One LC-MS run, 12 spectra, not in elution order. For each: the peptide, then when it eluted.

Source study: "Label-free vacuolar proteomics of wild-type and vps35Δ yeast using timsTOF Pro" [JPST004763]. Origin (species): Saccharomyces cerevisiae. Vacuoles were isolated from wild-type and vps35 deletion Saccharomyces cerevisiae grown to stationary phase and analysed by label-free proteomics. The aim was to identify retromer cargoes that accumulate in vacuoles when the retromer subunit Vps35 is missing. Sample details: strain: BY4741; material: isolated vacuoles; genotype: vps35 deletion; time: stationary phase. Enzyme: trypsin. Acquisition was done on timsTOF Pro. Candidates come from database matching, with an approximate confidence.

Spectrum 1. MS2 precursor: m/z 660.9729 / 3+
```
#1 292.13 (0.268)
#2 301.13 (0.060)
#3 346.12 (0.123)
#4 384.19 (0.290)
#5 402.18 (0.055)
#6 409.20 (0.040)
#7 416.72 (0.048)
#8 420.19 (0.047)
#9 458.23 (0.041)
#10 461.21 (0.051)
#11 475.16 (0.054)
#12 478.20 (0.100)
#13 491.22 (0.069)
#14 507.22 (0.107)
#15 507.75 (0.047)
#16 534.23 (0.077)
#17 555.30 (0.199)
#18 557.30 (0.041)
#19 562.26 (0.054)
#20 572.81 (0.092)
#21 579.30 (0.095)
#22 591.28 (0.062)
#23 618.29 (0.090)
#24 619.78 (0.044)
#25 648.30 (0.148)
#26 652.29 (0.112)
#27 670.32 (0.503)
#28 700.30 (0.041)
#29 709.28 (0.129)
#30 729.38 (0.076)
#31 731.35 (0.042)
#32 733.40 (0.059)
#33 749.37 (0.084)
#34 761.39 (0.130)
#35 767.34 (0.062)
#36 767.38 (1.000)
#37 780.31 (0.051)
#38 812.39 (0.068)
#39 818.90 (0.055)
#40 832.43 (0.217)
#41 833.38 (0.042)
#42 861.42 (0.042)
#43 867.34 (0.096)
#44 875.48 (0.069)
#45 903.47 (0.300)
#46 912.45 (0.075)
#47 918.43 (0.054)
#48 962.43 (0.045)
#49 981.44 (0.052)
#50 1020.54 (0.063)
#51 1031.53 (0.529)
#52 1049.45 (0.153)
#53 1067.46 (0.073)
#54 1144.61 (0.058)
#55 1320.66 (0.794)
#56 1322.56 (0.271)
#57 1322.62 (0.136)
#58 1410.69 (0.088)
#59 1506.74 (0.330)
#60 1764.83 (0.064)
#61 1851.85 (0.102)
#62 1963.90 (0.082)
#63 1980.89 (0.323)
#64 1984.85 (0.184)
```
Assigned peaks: {"y5": 555.30, "y6": 670.32, "y7": 767.38, "y7^2": 384.19, "y14": 1506.74, "y16": 1764.83, "y17": 1851.85, "b3": 346.12, "b4": 475.16, "b6": 709.28, "b7": 780.31, "b8": 867.34, "b10": 1067.46, "b10^2": 534.23, "y7-18": 749.37, "b10-18": 1049.45, "parent": 1980.89}
Likeliest peptide: [Acetyl]-SSEEPHASISFPDGSHVR (confidence 0.99)
Eluted at 14.0 min

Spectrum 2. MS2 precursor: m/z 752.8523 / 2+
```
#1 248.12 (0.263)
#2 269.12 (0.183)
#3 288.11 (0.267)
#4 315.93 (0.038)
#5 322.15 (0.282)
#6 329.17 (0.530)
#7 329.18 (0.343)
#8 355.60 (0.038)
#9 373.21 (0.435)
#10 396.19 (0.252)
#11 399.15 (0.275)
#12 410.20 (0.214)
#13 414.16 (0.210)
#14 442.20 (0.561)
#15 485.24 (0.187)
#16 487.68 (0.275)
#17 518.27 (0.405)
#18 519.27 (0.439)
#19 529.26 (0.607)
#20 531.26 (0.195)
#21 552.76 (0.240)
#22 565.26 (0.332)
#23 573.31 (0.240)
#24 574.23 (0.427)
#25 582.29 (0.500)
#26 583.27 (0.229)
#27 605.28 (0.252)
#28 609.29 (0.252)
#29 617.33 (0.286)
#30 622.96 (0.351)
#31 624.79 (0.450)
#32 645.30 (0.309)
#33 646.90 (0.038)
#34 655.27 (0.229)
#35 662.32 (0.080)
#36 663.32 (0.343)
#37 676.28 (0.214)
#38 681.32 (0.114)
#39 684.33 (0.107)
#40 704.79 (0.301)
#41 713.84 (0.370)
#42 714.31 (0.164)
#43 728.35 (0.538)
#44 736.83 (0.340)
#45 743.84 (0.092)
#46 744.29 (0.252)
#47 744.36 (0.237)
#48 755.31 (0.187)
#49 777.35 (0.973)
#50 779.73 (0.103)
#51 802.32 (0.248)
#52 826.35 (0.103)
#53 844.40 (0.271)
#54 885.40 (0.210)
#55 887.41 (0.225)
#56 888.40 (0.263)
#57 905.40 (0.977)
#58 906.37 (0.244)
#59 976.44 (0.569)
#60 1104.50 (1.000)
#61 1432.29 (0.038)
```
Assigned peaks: {"y4": 518.27, "y6": 662.32, "y7": 777.35, "y8": 905.40, "y9": 976.44, "y10": 1104.50, "y10^2": 552.76, "y11^2": 609.29, "b3": 288.11, "b5": 529.26, "b7": 728.35, "y6-17": 645.30, "b6-18": 582.29, "b6-17": 583.27, "b8-17": 826.35, "parent-18^2": 743.84, "internal SLQ": 329.18}
Likeliest peptide: EASLQAQDSGSQQR (confidence 0.99)
Eluted at 7.1 min

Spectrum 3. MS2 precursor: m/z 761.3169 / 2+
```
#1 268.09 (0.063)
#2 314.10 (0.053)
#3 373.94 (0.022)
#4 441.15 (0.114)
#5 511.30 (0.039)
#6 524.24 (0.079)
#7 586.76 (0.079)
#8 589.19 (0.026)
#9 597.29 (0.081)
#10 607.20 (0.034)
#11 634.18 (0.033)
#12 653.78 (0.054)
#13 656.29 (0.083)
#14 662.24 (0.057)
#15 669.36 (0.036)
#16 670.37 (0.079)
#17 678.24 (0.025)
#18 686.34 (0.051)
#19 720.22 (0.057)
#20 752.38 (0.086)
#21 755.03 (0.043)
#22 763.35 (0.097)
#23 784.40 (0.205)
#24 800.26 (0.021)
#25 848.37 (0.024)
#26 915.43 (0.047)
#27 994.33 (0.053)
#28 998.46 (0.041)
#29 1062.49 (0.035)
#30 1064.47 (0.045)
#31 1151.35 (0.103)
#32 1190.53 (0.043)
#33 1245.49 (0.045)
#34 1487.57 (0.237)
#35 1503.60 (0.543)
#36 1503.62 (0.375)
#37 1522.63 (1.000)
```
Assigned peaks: {"y4": 511.30, "y6": 669.36, "y7": 784.40, "y8": 915.43, "y9": 1062.49, "y10": 1190.53, "b5": 607.20, "y10-18^2": 586.76, "b3-18": 314.10, "b5-18": 589.19, "b6-18": 720.22, "b9-17": 994.33}
Likeliest peptide: ESDQM[Oxidation]MDASHLNK (confidence 0.99)
Eluted at 7.7 min

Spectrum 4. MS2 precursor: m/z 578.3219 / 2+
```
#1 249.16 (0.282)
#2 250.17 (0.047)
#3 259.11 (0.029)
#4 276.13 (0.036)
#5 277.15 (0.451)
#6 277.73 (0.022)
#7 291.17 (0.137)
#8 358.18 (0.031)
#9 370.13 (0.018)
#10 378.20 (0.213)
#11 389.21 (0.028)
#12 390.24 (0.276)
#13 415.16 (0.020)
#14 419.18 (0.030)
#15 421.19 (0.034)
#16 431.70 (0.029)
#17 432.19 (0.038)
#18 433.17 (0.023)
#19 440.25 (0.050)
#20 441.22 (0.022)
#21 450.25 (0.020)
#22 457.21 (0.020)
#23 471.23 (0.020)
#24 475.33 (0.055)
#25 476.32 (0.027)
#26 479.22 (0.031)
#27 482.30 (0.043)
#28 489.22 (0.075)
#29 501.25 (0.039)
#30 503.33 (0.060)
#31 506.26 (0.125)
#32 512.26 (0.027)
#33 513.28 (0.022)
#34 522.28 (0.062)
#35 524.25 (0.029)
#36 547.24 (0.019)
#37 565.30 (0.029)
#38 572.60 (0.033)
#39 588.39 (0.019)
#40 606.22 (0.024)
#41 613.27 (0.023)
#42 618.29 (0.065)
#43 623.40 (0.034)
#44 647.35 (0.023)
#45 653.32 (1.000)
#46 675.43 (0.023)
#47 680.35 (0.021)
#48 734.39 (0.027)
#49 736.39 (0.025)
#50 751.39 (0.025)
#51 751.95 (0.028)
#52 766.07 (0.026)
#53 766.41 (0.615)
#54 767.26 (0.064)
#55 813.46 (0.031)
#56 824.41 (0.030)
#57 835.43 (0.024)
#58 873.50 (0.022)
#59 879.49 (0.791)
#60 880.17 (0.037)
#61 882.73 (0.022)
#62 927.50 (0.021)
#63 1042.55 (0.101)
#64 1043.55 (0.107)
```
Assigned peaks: {"y3": 291.17, "y4": 378.20, "y5": 506.26, "y6": 653.32, "y7": 766.41, "y8": 879.49, "y8^2": 440.25, "y9": 1042.55, "b2": 277.15, "b3": 390.24, "b4": 503.33, "a2": 249.16, "a4": 475.33, "internal FQ": 276.13, "y9 isotope": 1043.55}
Likeliest peptide: IYLLFQSSGK (confidence 0.99)
Eluted at 19.8 min

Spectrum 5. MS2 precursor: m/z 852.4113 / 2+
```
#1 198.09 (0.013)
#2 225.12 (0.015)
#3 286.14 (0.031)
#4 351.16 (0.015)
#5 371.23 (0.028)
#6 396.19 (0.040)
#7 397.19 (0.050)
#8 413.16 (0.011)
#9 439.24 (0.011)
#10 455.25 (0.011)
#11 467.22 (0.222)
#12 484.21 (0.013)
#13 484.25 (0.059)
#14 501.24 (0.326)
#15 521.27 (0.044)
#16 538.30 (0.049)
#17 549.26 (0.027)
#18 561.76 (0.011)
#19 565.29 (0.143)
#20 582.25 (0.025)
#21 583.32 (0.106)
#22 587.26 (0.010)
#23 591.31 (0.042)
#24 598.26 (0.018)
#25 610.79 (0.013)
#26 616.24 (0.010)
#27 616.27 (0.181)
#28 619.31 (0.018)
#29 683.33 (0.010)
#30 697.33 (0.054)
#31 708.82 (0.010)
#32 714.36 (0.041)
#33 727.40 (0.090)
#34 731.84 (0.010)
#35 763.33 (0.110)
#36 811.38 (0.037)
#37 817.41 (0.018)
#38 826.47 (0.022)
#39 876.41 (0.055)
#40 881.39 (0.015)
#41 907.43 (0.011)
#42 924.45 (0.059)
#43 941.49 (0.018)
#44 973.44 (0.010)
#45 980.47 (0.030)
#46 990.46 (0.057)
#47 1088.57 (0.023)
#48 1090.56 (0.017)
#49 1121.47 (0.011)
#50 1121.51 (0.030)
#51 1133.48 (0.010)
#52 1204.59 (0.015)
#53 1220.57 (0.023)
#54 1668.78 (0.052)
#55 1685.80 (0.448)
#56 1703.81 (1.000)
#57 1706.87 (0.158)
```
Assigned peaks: {"y4": 501.24, "y5": 616.27, "y6": 763.33, "y7": 876.41, "y8": 990.46, "y9": 1121.51, "y10": 1220.57, "y10^2": 610.79, "y13^2": 731.84, "b5": 484.25, "b6": 583.32, "b7": 714.36, "b9": 941.49, "b10": 1088.57, "y4-17": 484.21, "y5-18": 598.26, "y8-17": 973.44, "b2-17": 225.12, "b4-17": 396.19, "b5-17": 467.22, "b7-17": 697.33, "b8-17": 811.38, "b9-17": 924.45, "parent": 1703.81}
Likeliest peptide: QLGNAVMNLFDPNDR (confidence 0.99)
Eluted at 22.5 min

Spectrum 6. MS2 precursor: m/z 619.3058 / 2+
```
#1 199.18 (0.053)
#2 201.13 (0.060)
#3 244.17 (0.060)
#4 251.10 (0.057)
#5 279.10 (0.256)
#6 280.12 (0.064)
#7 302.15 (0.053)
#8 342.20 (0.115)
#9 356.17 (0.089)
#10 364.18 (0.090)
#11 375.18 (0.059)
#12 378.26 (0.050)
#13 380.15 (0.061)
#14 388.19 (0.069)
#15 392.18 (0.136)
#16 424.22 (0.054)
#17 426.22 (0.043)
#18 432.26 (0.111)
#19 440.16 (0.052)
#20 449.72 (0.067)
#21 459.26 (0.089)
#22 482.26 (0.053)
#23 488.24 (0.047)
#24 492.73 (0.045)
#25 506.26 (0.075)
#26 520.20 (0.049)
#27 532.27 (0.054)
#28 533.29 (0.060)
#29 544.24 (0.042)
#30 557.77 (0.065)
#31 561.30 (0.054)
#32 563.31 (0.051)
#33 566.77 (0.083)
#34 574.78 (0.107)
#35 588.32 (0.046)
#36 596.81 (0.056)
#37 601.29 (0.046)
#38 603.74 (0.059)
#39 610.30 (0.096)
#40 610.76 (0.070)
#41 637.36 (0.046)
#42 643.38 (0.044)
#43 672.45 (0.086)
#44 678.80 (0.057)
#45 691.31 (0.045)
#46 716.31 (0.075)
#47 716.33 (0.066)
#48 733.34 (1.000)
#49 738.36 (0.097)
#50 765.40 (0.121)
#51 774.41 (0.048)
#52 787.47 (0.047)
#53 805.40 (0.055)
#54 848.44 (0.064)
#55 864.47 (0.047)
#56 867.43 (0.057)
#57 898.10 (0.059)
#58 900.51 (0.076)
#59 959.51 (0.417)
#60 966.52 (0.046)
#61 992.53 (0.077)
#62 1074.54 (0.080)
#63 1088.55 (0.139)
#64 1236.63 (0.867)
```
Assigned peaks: {"y4": 432.26, "y5": 561.30, "y7": 733.34, "y9": 959.51, "y10": 1074.54, "b2": 279.10, "b3": 392.18, "y3-17": 302.15, "y6-17": 601.29, "y7-17": 716.33, "a2": 251.10, "a3": 364.18, "parent-18^2": 610.30, "internal DLI": 342.20}
Likeliest peptide: YDLIDGELGSR (confidence 0.99)
Eluted at 16.8 min

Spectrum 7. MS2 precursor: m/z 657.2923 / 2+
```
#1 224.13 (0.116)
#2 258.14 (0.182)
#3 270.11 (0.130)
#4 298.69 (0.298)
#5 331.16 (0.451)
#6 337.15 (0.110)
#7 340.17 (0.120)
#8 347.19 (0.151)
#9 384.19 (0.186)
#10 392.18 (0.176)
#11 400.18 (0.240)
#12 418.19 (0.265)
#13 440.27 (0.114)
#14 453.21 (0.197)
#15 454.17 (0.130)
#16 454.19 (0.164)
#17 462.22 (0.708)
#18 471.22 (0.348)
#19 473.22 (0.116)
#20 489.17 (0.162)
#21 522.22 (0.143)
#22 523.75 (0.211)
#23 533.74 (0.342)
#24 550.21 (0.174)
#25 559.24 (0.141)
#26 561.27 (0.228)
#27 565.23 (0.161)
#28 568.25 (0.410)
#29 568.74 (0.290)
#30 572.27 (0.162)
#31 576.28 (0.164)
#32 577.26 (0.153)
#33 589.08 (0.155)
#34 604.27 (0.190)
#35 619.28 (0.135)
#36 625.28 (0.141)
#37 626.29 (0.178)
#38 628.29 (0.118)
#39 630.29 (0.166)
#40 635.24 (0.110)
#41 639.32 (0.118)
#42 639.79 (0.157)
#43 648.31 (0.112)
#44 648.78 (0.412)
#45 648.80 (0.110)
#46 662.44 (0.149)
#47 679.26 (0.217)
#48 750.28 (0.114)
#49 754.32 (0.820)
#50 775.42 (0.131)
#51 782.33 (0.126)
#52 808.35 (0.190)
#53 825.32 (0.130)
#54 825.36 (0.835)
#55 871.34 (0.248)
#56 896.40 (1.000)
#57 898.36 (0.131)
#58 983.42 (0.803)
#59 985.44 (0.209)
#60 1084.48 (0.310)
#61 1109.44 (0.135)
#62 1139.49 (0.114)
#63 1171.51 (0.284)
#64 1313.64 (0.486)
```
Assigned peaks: {"y4": 462.22, "y5": 625.28, "y6": 754.32, "y7": 825.36, "y8": 896.40, "y9": 983.42, "y10": 1084.48, "y11": 1171.51, "b4": 331.16, "b5": 418.19, "y2-18": 258.14, "y7-17": 808.35, "y10-18^2": 533.74, "y11-18^2": 577.26, "b5-18": 400.18, "b6-18": 471.22, "parent-17^2": 648.78}
Likeliest peptide: AASTSAAEYADEK (confidence 0.99)
Eluted at 7.8 min

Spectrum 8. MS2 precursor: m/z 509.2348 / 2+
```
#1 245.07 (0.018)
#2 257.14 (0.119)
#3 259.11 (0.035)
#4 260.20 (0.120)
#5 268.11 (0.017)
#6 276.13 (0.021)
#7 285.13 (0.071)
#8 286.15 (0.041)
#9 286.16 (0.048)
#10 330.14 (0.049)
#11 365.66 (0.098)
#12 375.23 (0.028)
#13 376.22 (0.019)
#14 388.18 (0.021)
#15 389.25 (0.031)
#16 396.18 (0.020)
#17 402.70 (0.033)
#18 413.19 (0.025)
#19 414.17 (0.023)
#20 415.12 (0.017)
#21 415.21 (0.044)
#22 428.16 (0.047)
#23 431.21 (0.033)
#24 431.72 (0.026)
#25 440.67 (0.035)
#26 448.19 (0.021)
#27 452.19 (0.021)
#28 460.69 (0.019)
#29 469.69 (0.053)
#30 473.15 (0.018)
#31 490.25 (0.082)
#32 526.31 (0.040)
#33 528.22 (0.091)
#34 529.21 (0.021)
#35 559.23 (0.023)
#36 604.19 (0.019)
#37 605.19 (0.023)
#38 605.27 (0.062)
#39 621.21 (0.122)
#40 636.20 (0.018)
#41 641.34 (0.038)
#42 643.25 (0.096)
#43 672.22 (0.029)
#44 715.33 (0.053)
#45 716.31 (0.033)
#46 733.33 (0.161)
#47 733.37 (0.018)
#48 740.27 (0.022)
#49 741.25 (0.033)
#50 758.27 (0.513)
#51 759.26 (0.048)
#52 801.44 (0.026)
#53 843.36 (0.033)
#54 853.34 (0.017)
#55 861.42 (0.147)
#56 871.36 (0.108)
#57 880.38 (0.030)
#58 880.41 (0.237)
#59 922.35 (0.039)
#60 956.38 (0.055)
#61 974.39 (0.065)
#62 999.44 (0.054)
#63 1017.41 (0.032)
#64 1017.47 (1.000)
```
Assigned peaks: {"y2": 260.20, "y3": 375.23, "y4": 490.25, "y5": 605.27, "y6": 733.33, "y7": 880.41, "b2": 285.13, "b3": 413.19, "b4": 528.22, "b5": 643.25, "b6": 758.27, "b7": 871.36, "y6-18": 715.33, "y6-17": 716.31, "b6-18": 740.27, "b6-17": 741.25, "b7-18": 853.34, "a2": 257.14, "a7": 843.36, "parent": 1017.47, "internal FQ": 276.13}
Likeliest peptide: HFQDDDLK (confidence 0.99)
Eluted at 8.0 min

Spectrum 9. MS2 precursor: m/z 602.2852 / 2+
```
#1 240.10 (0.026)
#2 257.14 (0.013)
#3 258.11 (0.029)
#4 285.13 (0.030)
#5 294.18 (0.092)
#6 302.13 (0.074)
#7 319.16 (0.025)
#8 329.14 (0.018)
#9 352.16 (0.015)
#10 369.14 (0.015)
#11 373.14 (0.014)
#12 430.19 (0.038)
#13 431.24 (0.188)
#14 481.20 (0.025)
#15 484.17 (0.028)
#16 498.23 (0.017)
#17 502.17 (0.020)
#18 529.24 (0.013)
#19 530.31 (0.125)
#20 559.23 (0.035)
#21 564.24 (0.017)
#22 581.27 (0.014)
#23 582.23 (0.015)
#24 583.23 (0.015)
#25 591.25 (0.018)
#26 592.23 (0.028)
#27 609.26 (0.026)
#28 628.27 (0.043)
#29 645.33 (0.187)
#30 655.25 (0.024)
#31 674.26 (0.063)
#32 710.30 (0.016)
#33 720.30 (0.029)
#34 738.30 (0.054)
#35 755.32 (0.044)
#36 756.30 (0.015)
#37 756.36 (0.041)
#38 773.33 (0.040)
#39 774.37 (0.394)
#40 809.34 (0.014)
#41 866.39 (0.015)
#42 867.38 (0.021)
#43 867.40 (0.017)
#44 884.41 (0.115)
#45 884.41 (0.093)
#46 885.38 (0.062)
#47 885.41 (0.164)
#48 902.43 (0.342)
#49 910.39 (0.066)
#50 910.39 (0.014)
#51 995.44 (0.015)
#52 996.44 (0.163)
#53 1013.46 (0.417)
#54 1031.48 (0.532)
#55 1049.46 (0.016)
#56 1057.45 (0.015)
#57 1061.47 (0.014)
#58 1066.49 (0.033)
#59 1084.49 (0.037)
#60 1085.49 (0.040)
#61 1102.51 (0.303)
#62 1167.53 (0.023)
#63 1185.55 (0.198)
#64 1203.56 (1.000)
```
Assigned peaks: {"y2": 294.18, "y3": 431.24, "y4": 530.31, "y5": 645.33, "y6": 774.37, "y7": 902.43, "y8": 1031.48, "y9": 1102.51, "b3": 302.13, "b4": 430.19, "b5": 559.23, "b6": 674.26, "b7": 773.33, "b8": 910.39, "b9": 1057.45, "b9^2": 529.24, "y6-18": 756.36, "y7-17": 885.41, "y8-18": 1013.46, "y9-17": 1085.49, "b7-18": 755.32, "b7-17": 756.30, "parent": 1203.56, "internal EQ-18": 240.10, "internal HF-28": 257.14, "internal EQ": 258.11, "internal HF": 285.13, "internal AEQ": 329.14, "internal DVH": 352.16, "internal QED": 373.14, "internal EDVH": 481.20, "internal EQED": 502.17}
Likeliest peptide: TAEQEDVHFK (confidence 0.99)
Eluted at 8.5 min

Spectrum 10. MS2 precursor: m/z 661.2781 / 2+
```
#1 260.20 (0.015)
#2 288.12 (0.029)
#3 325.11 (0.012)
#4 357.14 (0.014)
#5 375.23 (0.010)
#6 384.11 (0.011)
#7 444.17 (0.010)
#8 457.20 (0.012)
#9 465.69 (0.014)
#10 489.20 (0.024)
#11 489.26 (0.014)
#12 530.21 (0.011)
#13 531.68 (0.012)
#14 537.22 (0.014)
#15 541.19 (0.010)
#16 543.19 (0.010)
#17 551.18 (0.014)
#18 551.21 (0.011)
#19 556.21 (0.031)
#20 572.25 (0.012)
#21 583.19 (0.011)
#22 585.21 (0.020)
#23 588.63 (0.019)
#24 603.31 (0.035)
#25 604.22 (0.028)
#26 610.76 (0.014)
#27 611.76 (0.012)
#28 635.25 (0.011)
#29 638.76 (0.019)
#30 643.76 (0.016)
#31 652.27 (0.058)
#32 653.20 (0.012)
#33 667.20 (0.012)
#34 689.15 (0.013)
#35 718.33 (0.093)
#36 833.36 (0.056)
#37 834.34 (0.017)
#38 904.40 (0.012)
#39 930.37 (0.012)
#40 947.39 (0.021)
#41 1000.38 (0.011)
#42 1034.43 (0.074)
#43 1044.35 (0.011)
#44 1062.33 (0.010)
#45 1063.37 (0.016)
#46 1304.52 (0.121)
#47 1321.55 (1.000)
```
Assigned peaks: {"y2": 260.20, "y3": 375.23, "y5": 603.31, "y6": 718.33, "y7": 833.36, "y9": 1034.43, "y11^2": 610.76, "b3": 288.12, "b5": 489.20, "b6": 604.22, "y8-17": 930.37, "y8-17^2": 465.69, "b4-18": 357.14, "b10-18": 1044.35, "parent-18^2": 652.27, "parent": 1321.55}
Likeliest peptide: TGESNDDNNDIK (confidence 0.99)
Eluted at 0.6 min

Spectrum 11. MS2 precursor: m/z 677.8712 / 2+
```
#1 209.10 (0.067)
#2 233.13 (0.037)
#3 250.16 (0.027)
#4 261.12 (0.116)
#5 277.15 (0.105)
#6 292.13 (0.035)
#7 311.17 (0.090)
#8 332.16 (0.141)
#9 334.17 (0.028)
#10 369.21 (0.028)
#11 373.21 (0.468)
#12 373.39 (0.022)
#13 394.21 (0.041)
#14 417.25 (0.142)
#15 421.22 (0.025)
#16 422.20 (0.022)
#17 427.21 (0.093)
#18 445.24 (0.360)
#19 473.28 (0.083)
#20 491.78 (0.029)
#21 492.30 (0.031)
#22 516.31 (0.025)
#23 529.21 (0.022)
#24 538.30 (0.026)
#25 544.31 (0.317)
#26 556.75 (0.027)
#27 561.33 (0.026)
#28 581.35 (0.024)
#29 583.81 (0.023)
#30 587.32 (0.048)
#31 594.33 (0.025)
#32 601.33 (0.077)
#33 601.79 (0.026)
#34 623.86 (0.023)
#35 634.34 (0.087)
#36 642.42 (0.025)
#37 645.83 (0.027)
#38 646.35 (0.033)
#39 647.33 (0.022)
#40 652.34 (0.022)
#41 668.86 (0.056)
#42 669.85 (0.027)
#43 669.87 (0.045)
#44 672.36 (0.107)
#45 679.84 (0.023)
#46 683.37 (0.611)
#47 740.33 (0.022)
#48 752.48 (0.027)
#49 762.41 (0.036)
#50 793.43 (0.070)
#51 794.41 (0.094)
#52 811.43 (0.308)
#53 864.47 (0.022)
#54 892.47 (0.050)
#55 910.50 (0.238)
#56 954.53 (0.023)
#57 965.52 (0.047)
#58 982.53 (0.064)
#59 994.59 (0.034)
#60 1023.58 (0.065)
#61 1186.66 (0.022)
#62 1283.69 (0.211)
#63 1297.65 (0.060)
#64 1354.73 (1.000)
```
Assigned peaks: {"y3": 373.21, "y6": 683.37, "y7": 811.43, "y8": 910.50, "y9": 1023.58, "y11": 1283.69, "b3": 332.16, "b4": 445.24, "b5": 544.31, "b6": 672.36, "b9": 982.53, "y7-17": 794.41, "a4": 417.25, "a9": 954.53, "parent-18^2": 668.86, "parent": 1354.73, "internal PY-28": 233.13, "internal PY": 261.12, "internal YL": 277.15, "internal PNV": 311.17, "internal PYLV": 473.28, "internal PYLVQ": 601.33}
Likeliest peptide: APYLVQPNVPEK (confidence 0.99)
Eluted at 14.3 min

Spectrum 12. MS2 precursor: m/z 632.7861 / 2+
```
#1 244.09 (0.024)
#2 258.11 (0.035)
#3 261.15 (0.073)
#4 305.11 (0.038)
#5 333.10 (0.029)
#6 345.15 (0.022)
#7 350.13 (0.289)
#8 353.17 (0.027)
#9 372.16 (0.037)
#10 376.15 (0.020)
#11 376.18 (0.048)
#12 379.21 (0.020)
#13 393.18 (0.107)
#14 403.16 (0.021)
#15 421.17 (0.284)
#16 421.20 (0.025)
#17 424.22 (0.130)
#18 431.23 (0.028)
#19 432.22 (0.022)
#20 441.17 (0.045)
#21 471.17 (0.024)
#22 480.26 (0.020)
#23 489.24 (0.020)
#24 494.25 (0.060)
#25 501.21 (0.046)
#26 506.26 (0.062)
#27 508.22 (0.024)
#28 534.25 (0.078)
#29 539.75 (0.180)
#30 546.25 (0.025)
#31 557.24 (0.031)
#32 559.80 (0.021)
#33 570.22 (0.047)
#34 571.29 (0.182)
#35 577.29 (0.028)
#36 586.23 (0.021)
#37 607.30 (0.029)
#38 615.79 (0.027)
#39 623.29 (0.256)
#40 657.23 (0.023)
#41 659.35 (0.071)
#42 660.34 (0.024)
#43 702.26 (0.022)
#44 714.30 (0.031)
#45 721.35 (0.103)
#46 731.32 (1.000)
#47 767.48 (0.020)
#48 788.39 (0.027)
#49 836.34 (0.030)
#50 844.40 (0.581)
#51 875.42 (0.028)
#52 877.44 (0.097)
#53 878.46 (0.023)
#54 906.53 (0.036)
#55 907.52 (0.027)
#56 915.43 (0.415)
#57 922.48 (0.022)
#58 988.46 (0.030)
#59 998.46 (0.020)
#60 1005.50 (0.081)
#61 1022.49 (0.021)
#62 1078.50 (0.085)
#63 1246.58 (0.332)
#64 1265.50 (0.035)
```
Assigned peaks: {"y3": 261.15, "y4": 424.22, "y5": 571.29, "y6": 731.32, "y7": 844.40, "y8": 915.43, "y9": 1078.50, "y9^2": 539.75, "b3": 350.13, "b4": 421.17, "b5": 534.25, "y6-17": 714.30, "b4-18": 403.16, "a4": 393.18, "a5": 506.26, "internal C[Carbamidomethyl]FY": 471.17, "internal YAIC[Carbamidomethyl]": 508.22}
Likeliest peptide: GEYAIC[Carbamidomethyl]FYGGK (confidence 0.99)
Eluted at 16.3 min